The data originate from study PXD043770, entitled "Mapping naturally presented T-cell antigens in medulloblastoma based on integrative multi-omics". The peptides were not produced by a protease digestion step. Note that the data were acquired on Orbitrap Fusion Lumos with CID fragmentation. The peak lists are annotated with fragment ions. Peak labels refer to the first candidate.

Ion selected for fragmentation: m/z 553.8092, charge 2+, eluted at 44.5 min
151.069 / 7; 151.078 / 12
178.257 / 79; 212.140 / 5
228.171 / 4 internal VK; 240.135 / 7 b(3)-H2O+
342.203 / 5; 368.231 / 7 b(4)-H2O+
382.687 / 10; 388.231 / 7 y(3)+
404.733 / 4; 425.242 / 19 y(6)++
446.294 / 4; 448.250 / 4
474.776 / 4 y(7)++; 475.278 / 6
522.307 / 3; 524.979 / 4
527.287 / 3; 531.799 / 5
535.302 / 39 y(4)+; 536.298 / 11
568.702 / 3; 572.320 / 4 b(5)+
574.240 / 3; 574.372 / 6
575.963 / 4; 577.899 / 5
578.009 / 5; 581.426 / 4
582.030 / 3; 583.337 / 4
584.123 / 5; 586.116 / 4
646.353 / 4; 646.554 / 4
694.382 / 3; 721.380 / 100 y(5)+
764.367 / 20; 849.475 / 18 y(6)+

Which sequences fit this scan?
1. GTVKWFNVR: 99%